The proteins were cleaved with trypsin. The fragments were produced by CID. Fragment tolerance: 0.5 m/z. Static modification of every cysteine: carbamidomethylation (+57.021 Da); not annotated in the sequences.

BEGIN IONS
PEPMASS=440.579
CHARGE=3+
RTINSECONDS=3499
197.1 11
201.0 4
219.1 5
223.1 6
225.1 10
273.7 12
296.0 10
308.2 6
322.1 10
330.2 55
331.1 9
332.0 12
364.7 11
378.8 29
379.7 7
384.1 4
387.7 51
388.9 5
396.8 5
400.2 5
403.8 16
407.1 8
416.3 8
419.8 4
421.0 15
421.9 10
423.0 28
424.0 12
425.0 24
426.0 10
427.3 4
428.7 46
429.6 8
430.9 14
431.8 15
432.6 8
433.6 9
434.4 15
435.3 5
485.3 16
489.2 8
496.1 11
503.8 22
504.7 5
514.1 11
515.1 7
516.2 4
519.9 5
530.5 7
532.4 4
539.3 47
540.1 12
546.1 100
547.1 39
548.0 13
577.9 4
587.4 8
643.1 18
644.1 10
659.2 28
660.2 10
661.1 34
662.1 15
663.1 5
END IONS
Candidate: EIAEAFLGQTIK
How sure: 99%
Competing matches: none in contention
Mods: none | Intensity explained: 51% | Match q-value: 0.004 | Order not fixed by the main ion series: E1-I2, E4-A5, Q9-K12
Peaks accounted for:
546.1: y5
330.2: y6^2+
387.7: b7^2+
539.3: y10^2+
547.1: y5 M+1
661.1: b6
659.2: y6
425.0: b4-H2O
503.8: y9^2+
403.8: y7^2+
662.1: b6 M+1
273.7: y5^2+
514.1: b5
496.1: b5-H2O
296.0: b3-H2O
660.2: y6 M+1
489.2: y4